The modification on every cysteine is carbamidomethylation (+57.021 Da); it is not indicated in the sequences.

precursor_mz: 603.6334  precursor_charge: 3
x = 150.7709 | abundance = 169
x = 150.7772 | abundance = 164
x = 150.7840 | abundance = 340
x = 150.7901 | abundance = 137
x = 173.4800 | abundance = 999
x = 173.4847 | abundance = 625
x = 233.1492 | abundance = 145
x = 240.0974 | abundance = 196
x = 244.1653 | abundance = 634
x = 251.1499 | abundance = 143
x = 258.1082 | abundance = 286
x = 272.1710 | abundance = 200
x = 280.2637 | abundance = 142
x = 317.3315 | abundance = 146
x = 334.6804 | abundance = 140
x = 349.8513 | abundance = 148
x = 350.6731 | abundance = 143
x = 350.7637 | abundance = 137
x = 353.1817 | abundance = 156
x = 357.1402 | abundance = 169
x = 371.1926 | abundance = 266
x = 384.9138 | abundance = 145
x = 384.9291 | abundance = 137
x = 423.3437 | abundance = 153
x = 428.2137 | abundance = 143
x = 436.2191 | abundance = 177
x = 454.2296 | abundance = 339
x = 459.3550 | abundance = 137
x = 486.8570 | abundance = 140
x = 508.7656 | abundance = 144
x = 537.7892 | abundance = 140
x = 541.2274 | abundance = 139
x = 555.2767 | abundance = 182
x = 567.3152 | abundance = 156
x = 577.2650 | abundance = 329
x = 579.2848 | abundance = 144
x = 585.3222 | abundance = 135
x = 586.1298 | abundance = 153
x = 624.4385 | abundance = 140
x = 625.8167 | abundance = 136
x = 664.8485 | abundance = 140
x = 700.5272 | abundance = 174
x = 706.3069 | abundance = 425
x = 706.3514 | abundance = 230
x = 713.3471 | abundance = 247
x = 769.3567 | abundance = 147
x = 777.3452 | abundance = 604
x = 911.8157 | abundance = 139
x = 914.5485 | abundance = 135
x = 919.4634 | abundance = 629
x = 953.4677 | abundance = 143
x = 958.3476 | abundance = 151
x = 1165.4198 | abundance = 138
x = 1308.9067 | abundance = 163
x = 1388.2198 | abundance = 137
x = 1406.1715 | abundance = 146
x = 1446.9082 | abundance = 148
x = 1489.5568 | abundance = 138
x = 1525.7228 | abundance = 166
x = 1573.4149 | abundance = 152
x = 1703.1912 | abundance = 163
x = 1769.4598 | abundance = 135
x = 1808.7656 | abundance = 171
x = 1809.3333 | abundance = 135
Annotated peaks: y2 +PK 244.17; y5 +AM[Oxidation]D 577.27; y6 +E 706.31; y7 +A 777.35; b2 +IH 251.15; b7 706.35; b9 +VN 919.46; y7-CH4SO 713.35; internal PDGS 357.14; internal NLAE 428.21; internal PDGSVV 555.28
Rank 1: IHPDGSVVNLAEAM[Oxidation]DPK [good, 90%]
Monoisotopic mass: 1807.8774 Da
Share of listed intensity explained: 27%
Protein match: Sulfatase N-terminal domain-containing protein (CHLRE_04g226050v5, A0A2K3DUM3)
Residues: 643-659
Organism: Chlamydomonas reinhardtii
Order not shown by the fragments: I1-H2, P3-V7, V8-N9, A13-D15, P16-K17

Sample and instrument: Biological source: Chlamydomonas reinhardtii. Soluble mating secretome separated by SDS-PAGE, gel slices in-gel digested with trypsin; nanoUPLC C18 reversed-phase, 3-35% acetonitrile gradient, Orbitrap Fusion DDA; Mascot search. The sample: material: soluble secretome of mating gametes; extract: SDS-PAGE gel slice, tryptic digest. Peptides were generated by digestion with trypsin. Spectra were acquired by HCD fragmentation; the instrument was Orbitrap Fusion.